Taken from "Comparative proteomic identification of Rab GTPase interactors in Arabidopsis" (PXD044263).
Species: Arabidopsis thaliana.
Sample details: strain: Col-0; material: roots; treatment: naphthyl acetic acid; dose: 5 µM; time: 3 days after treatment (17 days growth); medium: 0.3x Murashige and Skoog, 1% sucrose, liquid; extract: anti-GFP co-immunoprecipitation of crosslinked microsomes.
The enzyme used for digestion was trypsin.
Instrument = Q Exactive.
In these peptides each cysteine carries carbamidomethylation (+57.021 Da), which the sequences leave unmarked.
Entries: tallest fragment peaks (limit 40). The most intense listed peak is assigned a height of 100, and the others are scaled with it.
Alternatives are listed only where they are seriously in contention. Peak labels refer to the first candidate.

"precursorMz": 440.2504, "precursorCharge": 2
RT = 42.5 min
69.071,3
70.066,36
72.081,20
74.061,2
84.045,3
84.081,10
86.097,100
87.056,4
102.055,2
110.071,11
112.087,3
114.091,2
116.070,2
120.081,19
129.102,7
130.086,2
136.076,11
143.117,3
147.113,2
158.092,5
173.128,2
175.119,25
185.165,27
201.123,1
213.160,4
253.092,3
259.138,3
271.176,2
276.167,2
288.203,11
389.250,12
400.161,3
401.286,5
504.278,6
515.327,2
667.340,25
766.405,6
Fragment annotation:
175.119 y1 +R
276.167 y2 +T
389.250 y3 +I
504.278 y4 +D
667.340 y5 +Y
766.405 y6 +V
213.160 b2 +LV
158.092 y1-17
259.138 y2-17
185.165 a2
72.081 immonium V
74.061 immonium T
86.097 immonium L/I
112.087 immonium R-17
136.076 immonium Y
Top hit: LVYDITR
Confidence in the match: low, 50%
Other contenders: IVYDITR, low, 50%